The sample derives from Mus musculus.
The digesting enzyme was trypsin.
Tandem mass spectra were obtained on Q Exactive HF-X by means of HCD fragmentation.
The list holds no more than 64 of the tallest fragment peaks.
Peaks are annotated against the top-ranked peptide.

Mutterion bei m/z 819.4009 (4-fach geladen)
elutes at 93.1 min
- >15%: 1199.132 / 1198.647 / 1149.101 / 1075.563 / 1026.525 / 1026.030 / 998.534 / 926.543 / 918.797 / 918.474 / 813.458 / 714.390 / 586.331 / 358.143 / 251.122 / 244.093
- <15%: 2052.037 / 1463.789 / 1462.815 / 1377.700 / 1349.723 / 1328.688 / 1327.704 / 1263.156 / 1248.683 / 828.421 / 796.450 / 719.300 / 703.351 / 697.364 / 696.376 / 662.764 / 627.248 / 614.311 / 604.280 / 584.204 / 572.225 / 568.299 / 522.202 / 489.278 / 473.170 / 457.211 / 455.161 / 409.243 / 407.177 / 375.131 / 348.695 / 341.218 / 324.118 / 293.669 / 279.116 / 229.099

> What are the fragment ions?
* 409.243 = y_3 +YVK
* 828.421 = y_6 +QQY
* 998.534 = y_8 +GL
* 568.299 = y_9++ +H
* 1248.683 = y_10 +L
* 1349.723 = y_11 +T
* 1462.815 = y_12 +L
* 1026.030 = y_17++
* 1075.563 = y_18++ +V
* 1149.101 = y_19++ +F
* 1198.647 = y_20++ +V
* 1263.156 = y_21++ +E
* 1328.688 = y_22++ +M
* 918.474 = y_23+++ +P
* 279.116 = b_2 +FM
* 407.177 = b_3 +Q
* 522.202 = b_4 +D
* 251.122 = a_2
* 358.143 = internal PME
* 457.211 = internal PMEV
* 473.170 = internal DPME
* 604.280 = internal PMEVF
* 703.351 = internal PMEVFV
* 1026.525 = y_17++ isotope

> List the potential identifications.
* FMQDPMEVFVDDETKLTLHGLQQYYVK	confident

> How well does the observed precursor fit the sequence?
Theoretical m/z = 819.4004, thus error = +0.6 ppm.

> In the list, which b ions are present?
b2, b3 and b4.